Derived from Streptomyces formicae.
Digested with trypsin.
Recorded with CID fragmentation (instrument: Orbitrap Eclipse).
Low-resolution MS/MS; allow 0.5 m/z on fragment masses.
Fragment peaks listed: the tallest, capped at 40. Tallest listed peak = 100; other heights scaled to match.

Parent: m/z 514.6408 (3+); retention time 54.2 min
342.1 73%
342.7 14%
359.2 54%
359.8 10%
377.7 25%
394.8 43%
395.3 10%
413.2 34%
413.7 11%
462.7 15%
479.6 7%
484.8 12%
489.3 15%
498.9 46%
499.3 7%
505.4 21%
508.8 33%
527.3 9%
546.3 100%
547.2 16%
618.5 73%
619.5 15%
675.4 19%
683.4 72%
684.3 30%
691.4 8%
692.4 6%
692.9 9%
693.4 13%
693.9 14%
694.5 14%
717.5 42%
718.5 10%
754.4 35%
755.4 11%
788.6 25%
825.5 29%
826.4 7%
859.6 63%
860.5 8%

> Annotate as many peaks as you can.
y4 (489.3), y5 (546.3), y6 (683.4), y6++ (342.1), y7 (754.4), y7++ (377.7), y8 (825.5), y8++ (413.2), y9++ (462.7), b2 (505.4), b3 (618.5), b4 (717.5), b5 (788.6), b6 (859.6), b7++ (498.9), b8++ (527.3), b11-H2O++ (675.4), p-H2O+++ (508.8), y5 iso1 (547.2), b3 iso1 (619.5), b4 iso1 (718.5), y7 iso1 (755.4), y8 iso1 (826.4), b6 iso1 (860.5)

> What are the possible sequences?
[TMTpro]-TVLVAAHGNSLR
Match confidence: 0.99

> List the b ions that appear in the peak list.
b2, b3, b4, b5, b6, b7 and b8.

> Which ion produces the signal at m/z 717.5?
m/z 717.5 is b4: the first 4 residues (TVLV), charge 1+.

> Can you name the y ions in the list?
y4, y5, y6, y7, y8 and y9.

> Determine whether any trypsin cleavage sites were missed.
The peptide contains none.